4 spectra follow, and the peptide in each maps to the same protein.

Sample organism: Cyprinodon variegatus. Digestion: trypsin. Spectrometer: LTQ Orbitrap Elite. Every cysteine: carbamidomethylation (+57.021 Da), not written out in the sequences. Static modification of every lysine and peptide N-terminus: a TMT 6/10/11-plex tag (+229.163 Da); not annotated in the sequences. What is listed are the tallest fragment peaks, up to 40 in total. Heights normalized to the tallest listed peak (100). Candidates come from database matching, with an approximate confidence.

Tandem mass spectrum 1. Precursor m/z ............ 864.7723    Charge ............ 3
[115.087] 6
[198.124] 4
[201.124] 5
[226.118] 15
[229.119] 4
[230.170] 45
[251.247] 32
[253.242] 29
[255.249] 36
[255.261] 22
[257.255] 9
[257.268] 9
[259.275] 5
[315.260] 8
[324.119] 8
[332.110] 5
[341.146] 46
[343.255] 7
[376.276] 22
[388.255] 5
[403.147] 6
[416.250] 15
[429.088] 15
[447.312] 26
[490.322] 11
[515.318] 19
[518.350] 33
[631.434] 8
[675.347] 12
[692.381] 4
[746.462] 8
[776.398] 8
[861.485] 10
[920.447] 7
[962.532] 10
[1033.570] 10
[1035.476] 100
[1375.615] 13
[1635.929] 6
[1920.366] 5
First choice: WVCTSGDPQDLAATDDIAAK
Confidence: 0.99
Peaks accounted for:
internal PQ-CO 198.124
internal DL-CO 201.124
internal PQ 226.118
internal DL 229.119
intact tag 230.170
internal TDD 332.110
internal DPQ 341.146
y1 376.276
a1 388.255
internal ATDD 403.147
b1 416.250
y2 447.312
b2 515.318
y3 518.350
y4 631.434
b3 675.347
y5 746.462
b4 776.398
y6 861.485
b6 920.447
y7 962.532
y8 1033.570
b7 1035.476
b10 1375.615

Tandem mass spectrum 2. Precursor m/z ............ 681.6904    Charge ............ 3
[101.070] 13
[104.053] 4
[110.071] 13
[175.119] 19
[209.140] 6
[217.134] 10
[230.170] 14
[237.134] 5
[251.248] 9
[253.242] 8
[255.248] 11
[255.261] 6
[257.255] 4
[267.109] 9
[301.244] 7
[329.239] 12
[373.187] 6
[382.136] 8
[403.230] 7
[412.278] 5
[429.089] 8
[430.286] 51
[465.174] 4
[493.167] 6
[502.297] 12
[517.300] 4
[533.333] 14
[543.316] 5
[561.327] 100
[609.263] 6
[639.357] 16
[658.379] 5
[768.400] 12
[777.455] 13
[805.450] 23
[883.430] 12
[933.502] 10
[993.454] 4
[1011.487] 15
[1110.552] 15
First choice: VTMPFQVQDEHVLDR
Confidence: 0.99
Peaks accounted for:
imm. Q 101.070
imm. M 104.053
imm. H 110.071
y1 175.119
internal HV-CO 209.140
intact tag 230.170
internal HV 237.134
internal EH 267.109
a1 301.244
b1 329.239
internal PFQ 373.187
internal DEH 382.136
y3 403.230
b2-H2O 412.278
b2 430.286
y4 502.297
a3 533.333
b3-H2O 543.316
b3 561.327
y5 639.357
b4 658.379
y6 768.400
a5 777.455
b5 805.450
y7 883.430
b6 933.502
y8 1011.487
y9 1110.552

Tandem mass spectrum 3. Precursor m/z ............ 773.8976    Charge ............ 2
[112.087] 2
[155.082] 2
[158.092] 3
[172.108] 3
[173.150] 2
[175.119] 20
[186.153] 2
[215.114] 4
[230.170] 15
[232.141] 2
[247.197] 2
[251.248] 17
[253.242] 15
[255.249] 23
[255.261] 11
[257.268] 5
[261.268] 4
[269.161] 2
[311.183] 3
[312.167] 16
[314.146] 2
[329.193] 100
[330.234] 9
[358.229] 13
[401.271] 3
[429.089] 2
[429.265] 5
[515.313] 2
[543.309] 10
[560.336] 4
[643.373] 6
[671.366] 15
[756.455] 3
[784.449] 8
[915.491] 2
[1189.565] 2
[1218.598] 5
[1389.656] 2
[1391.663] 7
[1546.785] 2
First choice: QANQLMSTDPGR
Confidence: 0.99
Peaks accounted for:
imm. R-NH3 112.087
internal PG 155.082
y1-NH3 158.092
y1 175.119
y2-NH3 215.114
intact tag 230.170
y2 232.141
y3-H2O 311.183
y3-NH3 312.167
internal ANQ 314.146
y3 329.193
a1 330.234
b1 358.229
a2 401.271
b2 429.265
a3 515.313
b3 543.309
a4 643.373
b4 671.366
a5 756.455
b5 784.449
b6 915.491
y11 1189.565
b9 1218.598
precursor 1546.785

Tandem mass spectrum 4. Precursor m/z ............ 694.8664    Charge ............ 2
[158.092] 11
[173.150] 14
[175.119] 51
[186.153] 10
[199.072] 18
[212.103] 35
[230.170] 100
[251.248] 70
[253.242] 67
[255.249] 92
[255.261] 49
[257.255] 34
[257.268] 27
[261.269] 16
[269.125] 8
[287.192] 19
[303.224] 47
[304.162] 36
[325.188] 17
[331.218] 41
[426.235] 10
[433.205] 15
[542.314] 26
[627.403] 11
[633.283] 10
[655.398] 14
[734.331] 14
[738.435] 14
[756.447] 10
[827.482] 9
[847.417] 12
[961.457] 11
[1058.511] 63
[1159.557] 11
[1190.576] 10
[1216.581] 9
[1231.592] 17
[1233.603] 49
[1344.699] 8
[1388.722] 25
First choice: TPNLTAEEER
Confidence: 0.99
Peaks accounted for:
y1-NH3 158.092
y1 175.119
intact tag 230.170
a1 303.224
y2 304.162
internal PNL 325.188
b1 331.218
internal PNLT 426.235
y3 433.205
b3 542.314
a4 627.403
y5 633.283
b4 655.398
y6 734.331
b5-H2O 738.435
b5 756.447
b6 827.482
y7 847.417
y8 961.457
y9 1058.511
precursor 1388.722

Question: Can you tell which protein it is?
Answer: Urocanate hydratase (A0A3Q2CGQ3).

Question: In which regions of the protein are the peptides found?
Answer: TPNLTAEEER (33-42), QANQLMSTDPGR (363-374), WVCTSGDPQDLAATDDIAAK (451-470), VTMPFQVQDEHVLDR (657-671).

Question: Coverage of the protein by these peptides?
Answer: Sequence coverage is 8% (57 of 675 residues).